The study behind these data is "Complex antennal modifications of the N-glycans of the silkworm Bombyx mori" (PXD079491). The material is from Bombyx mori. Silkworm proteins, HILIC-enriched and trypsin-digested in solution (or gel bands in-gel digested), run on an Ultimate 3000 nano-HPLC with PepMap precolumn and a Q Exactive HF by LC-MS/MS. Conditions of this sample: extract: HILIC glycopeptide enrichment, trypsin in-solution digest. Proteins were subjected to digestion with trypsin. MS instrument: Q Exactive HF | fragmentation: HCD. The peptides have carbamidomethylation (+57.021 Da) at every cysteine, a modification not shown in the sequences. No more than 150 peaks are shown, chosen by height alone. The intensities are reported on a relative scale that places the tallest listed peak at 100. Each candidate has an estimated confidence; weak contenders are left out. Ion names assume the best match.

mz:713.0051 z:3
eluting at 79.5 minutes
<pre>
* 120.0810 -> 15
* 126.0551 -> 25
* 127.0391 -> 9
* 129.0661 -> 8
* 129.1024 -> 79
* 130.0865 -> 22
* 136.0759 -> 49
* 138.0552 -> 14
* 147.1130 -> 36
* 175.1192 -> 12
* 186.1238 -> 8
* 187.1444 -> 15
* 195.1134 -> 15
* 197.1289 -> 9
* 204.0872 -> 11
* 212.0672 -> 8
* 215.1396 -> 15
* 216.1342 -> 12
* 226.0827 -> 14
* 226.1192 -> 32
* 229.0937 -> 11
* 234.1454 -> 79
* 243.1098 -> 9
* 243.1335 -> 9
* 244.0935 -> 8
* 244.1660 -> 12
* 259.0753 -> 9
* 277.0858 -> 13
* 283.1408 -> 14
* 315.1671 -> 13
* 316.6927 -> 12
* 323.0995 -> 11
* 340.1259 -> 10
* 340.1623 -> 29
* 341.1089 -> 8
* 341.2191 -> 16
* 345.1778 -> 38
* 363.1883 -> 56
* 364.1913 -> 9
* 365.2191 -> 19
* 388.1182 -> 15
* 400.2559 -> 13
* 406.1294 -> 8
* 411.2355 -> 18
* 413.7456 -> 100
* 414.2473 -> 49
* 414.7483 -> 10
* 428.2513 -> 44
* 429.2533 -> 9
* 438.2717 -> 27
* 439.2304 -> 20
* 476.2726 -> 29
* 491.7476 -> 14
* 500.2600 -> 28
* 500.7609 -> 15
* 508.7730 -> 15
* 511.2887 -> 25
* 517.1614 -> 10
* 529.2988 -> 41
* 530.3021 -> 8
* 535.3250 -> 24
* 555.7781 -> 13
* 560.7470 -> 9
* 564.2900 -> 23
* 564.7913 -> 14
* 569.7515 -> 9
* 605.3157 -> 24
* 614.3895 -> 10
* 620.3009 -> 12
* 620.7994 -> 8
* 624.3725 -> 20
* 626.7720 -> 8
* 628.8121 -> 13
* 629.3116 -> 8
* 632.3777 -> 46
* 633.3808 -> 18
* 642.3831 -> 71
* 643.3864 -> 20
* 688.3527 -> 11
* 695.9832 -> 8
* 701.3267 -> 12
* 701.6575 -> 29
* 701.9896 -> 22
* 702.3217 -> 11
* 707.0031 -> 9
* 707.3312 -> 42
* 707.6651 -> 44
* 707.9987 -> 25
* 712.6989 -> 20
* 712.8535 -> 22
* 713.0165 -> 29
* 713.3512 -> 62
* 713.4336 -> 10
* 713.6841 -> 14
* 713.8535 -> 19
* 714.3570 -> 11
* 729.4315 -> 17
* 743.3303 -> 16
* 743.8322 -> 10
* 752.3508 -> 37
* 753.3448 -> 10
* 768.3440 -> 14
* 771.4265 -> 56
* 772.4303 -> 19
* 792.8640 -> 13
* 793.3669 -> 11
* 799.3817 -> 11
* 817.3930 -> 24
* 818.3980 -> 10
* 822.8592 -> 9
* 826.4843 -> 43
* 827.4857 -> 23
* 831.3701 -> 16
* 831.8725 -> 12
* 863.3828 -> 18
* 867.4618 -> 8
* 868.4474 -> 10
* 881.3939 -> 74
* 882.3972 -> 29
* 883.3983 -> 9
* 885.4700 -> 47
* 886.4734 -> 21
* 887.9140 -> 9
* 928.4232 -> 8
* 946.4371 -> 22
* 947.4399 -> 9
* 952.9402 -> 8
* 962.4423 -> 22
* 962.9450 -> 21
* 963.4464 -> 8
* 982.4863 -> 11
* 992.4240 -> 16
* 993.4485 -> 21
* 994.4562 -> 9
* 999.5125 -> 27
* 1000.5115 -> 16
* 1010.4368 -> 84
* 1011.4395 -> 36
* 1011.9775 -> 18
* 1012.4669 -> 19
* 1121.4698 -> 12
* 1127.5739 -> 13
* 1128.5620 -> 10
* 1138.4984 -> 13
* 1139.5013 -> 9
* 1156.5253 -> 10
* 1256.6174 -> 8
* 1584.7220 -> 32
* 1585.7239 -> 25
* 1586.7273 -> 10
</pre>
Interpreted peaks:
147.1130	y1 +K
234.1454	y2 +S
363.1883	y3 +E
476.2726	y4 +I
605.3157	y5 +E
752.3508	y6 +M[+15.9949]
881.3939	y7 +E
1010.4368	y8 +E
1138.4984	y9 +Q
569.7515	y9(2+)
626.7720	y10(2+) +N
186.1238	b2 +KG
315.1671	b3 +E
428.2513	b4 +I
529.2988	b5 +T
642.3831	b6 +I
771.4265	b7 +E
885.4700	b8 +N
999.5125	b9 +N
500.2600	b9(2+)
1127.5739	b10 +Q
564.2900	b10(2+)
1256.6174	b11 +E
628.8121	b11(2+)
831.3701	b14(2+) +EM[+15.9949]E
887.9140	b15(2+) +I
129.1024	y1-H2O
130.0865	y1-NH3
216.1342	y2-H2O
345.1778	y3-H2O
688.3527	y6-CH4SO
817.3930	y7-CH4SO
863.3828	y7-H2O
946.4371	y8-CH4SO
992.4240	y8-H2O
1121.4698	y9-NH3
560.7470	y9-H2O(2+)
511.2887	b5-H2O
624.3725	b6-H2O
867.4618	b8-H2O
868.4474	b8-NH3
982.4863	b9-NH3
491.7476	b9-NH3(2+)
555.7781	b10-NH3(2+)
620.3009	b11-NH3(2+)
822.8592	b14-NH3(2+)
400.2559	a4
614.3895	a6
707.0031	parent-H2O(3+)
707.3312	parent-NH3(3+)
187.1444	int(IT-CO)
197.1289	int(IT-H2O)
215.1396	int(IT)
226.0827	int(EN-H2O)
229.0937	int(NN)
243.1098	int(NQ)
243.1335	int(EI)
244.0935	int(EN)
259.0753	int(EM[+15.9949]-H2O)
277.0858	int(EM[+15.9949])
388.1182	int(EEM[+15.9949]-H2O)
406.1294	int(EEM[+15.9949])
364.1913	y3 M+1
429.2533	b4 M+1
500.7609	b9(2+) M+1
530.3021	b5 M+1
564.7913	b10(2+) M+1
620.7994	b11-NH3(2+) M+1
629.3116	b11(2+) M+1
643.3864	b6 M+1
707.6651	parent-NH3(3+) M+1
707.9987	parent-NH3(3+) M+2
772.4303	b7 M+1
818.3980	y7-CH4SO M+1
831.8725	b14(2+) M+1
882.3972	y7 M+1
883.3983	y7 M+2
886.4734	b8 M+1
947.4399	y8-CH4SO M+1
1000.5115	b9 M+1
1011.4395	y8 M+1
1139.5013	y9 M+1
Best match: KGEITIENNQEEM[+15.9949]EIESK
Est. probability: 99%
Next best: n/a
Modifications: oxidation on M13; Chemical formula: C87H145N23O37S; Calculated mass: 2135.9892 Da; Error: +2.0 ppm; Share of listed intensity explained: 57%; Bonds covered: 16 of 17; Protein match: Hemolin (A0A8R2M820); Location: 904-921; Protein's organism: Bombyx mori; Stretches of unproven order: K1-G2